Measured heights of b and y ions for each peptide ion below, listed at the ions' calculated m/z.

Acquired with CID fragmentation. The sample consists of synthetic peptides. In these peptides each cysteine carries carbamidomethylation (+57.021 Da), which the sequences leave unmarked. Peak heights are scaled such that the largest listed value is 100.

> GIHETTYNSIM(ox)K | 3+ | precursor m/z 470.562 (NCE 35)
147.113;3 [y1] 247.636;3 [y4 2+] 294.148;7 [y2] 304.657;16 [y5 2+] 308.172;3 [b3] 320.158;16 [b6 2+] 386.189;28 [y6 2+] 401.690;38 [b7 2+]
407.232;24 [y3] 436.713;11 [y7 2+] 437.214;2 [b4] 458.712;100 [b8 2+] 494.264;44 [y4] 502.228;9 [b9 2+] 538.262;6 [b5] 551.758;1 [y9 2+]
558.770;2 [b10 2+] 608.307;84 [y5] 620.287;3 [y10 2+] 632.287;14 [b11 2+] 639.310;32 [b6] 771.371;14 [y6] 802.373;14 [b7] 916.416;2 [b8]

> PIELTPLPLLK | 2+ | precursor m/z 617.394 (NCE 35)
211.144;17 [b2] 260.197;2 [y2] 340.187;31 [b3] 340.739;6 [y6 2+] 373.281;2 [y3] 391.263;1 [y7 2+] 453.271;29 [b4] 470.334;19 [y4]
554.318;41 [b5] 568.868;3 [y10 2+] 583.418;3 [y5] 651.371;2 [b6] 680.471;100 [y6] 764.455;7 [b7] 781.518;62 [y7] 861.508;2 [b8]
894.602;36 [y8] 974.592;5 [b9] 1023.645;78 [y9] 1087.676;6 [b10] 1136.729;5 [y10]

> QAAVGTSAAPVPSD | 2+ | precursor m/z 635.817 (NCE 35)
221.077;2 [y2] 271.140;1 [b3] 318.130;61 [y3] 370.208;2 [b4] 417.198;2 [y4] 514.251;26 [y5] 528.278;6 [b6] 585.288;14 [y6]
615.310;7 [b7] 656.325;3 [y7] 686.347;10 [b8] 743.357;8 [y8] 757.384;29 [b9] 844.405;2 [y9] 854.437;1 [b10] 901.426;6 [y10]
953.505;100 [b11] 1000.495;3 [y11]

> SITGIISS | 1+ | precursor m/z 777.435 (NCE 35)
306.166;3 [y3] 359.193;8 [b4] 419.250;2 [y4] 472.277;65 [b5] 476.271;5 [y5] 577.319;38 [y6] 585.361;100 [b6] 672.393;67 [b7]

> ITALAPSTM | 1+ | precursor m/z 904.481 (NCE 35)
286.176;3 [b3] 338.138;1 [y3] 399.260;8 [b4] 435.191;100 [y4] 470.297;21 [b5] 506.228;22 [y5] 567.350;3 [b6] 619.312;7 [y6]
654.382;5 [b7] 690.349;8 [y7] 755.430;27 [b8]

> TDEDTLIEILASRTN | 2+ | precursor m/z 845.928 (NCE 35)
346.124;2 [b3] 390.210;30 [y3] 461.151;7 [b4] 477.242;55 [y4] 508.790;2 [y9 2+] 548.279;74 [y5] 562.199;4 [b5] 565.332;2 [y10 2+]
615.856;24 [y11 2+] 661.363;55 [y6] 673.370;7 [y12 2+] 675.283;18 [b6] 729.378;31 [b13 2+] 737.891;7 [y13 2+] 774.447;33 [y7] 779.902;100 [b14 2+]
788.367;43 [b7] 795.404;9 [y14 2+] 903.489;58 [y8] 917.410;23 [b8] 1016.573;31 [y9] 1030.494;50 [b9] 1129.658;8 [y10] 1143.578;57 [b10]
1214.615;55 [b11] 1230.705;6 [y11] 1301.647;26 [b12] 1345.732;2 [y12] 1457.748;82 [b13] 1558.796;5 [b14]

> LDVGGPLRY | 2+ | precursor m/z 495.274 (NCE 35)
182.081;7 [y1] 229.118;28 [b2] 303.174;2 [y5 2+] 328.187;19 [b3] 338.182;16 [y2] 381.219;43 [y7 2+] 385.208;12 [b4] 404.737;27 [b8 2+]
442.230;12 [b5] 548.319;30 [y4] 605.341;43 [y5] 652.366;8 [b7] 662.362;100 [y6] 761.430;61 [y7] 808.468;15 [b8] 876.457;7 [y8]

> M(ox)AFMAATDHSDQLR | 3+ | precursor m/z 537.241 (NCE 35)
175.119;7 [y1] 219.080;13 [b2] 288.203;13 [y2] 366.148;22 [b3] 378.193;13 [y6 2+] 416.262;7 [y3] 435.707;4 [y7 2+] 486.231;24 [y8 2+]
497.189;15 [b4] 521.749;43 [y9 2+] 531.289;15 [y4] 557.268;91 [y10 2+] 568.226;7 [b5] 597.731;4 [b11 2+] 618.321;11 [y5] 622.788;98 [y11 2+]
639.263;4 [b6] 661.761;11 [b12 2+] 696.322;100 [y12 2+] 718.303;2 [b13 2+] 731.841;33 [y13 2+] 740.311;46 [b7] 755.379;7 [y6]

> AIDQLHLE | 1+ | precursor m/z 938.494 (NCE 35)
398.203;20 [y3] 428.214;3 [b4] 511.287;4 [y4] 541.298;5 [b5] 639.346;6 [y5] 678.357;59 [b6] 754.373;8 [y6] 791.441;100 [b7]

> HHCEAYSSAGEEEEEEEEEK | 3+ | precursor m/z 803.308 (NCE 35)
275.125;5 [b2] 276.155;9 [y2] 318.121;4 [b5 2+] 399.653;9 [b6 2+] 405.198;16 [y3] 435.156;1 [b3] 443.169;10 [b7 2+] 461.188;2 [y7 2+]
486.685;5 [b8 2+] 522.204;18 [b9 2+] 525.709;1 [y8 2+] 534.241;33 [y4] 550.714;24 [b10 2+] 564.198;4 [b4] 590.230;5 [y9 2+] 615.236;53 [b11 2+]
635.235;18 [b5] 654.752;8 [y10 2+] 663.283;38 [y5] 679.757;52 [b12 2+] 683.262;19 [y11 2+] 718.781;15 [y12 2+] 744.278;100 [b13 2+] 762.297;14 [y13 2+]
792.326;47 [y6] 798.299;3 [b6] 808.800;4 [b14 2+] 873.321;68 [b15 2+] 885.331;14 [b7] 887.345;8 [y15 2+] 921.368;49 [y7] 922.863;21 [y16 2+]
937.842;82 [b16 2+] 972.363;12 [b8] 1002.363;81 [b17 2+] 1043.400;25 [b9] 1050.411;51 [y8] 1067.400;57 [y18 2+] 1100.421;10 [b10] 1131.406;75 [b19 2+]
1179.453;41 [y9] 1229.464;13 [b11] 1308.496;10 [y10] 1358.507;3 [b12] 1365.518;31 [y11] 1436.555;4 [y12] 1523.587;2 [y13]

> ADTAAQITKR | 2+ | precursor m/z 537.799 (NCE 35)
175.119;5 [y1] 187.071;2 [b2] 288.119;6 [b3] 303.214;3 [y2] 323.206;2 [y5 2+] 359.156;11 [b4] 394.243;9 [y7 2+] 404.262;16 [y3]
430.193;5 [b5] 444.767;100 [y8 2+] 502.280;12 [y9 2+] 517.346;18 [y4] 558.252;3 [b6] 645.404;24 [y5] 671.336;4 [b7] 716.441;29 [y6]
772.384;1 [b8] 787.478;9 [y7] 888.526;3 [y8] 900.479;1 [b9]

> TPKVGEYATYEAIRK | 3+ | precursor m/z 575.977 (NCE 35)
199.108;4 [b2] 303.214;4 [y2] 308.692;4 [y5 2+] 327.203;8 [b3] 388.203;4 [b7 2+] 390.224;24 [y6 2+] 416.298;12 [y3] 423.721;8 [b8 2+]
426.271;20 [b4] 440.748;24 [y7 2+] 474.245;12 [b9 2+] 476.267;24 [y8 2+] 483.293;16 [b5] 487.335;60 [y4] 555.777;80 [b10 2+] 557.798;48 [y9 2+]
612.335;12 [b6] 616.378;56 [y5] 620.298;12 [b11 2+] 622.320;8 [y10 2+] 650.830;92 [y11 2+] 655.817;12 [b12 2+] 700.364;100 [y12 2+] 712.359;12 [b13 2+]
764.412;76 [y13 2+] 775.398;16 [b7] 779.441;40 [y6] 790.409;36 [b14 2+] 812.938;12 [y14 2+] 846.436;20 [b8] 880.489;20 [y7] 947.483;12 [b9]
951.526;4 [y8]

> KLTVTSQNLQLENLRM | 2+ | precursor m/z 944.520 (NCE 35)
306.159;3 [y2] 343.234;3 [b3] 419.243;6 [y3] 436.745;6 [b8 2+] 442.302;8 [b4] 508.781;3 [y8 2+] 533.286;14 [y4] 543.350;5 [b5]
557.317;3 [b10 2+] 565.803;6 [y9 2+] 613.859;5 [b11 2+] 630.382;8 [b6] 662.329;38 [y5] 673.348;3 [y11 2+] 678.380;12 [b12 2+] 723.872;5 [y12 2+]
735.402;3 [b13 2+] 758.441;9 [b7] 773.406;9 [y13 2+] 775.413;27 [y6] 823.930;12 [y14 2+] 869.994;52 [b15 2+] 872.484;12 [b8] 880.472;100 [y15 2+]
903.472;59 [y7] 985.568;14 [b9] 1016.556;23 [y8] 1113.626;17 [b10] 1130.599;30 [y9] 1226.710;19 [b11] 1258.657;12 [y10] 1345.689;36 [y11]
1355.753;14 [b12] 1446.737;36 [y12] 1469.796;3 [b13] 1545.805;16 [y13] 1582.880;5 [b14] 1646.853;12 [y14] 1759.937;6 [y15]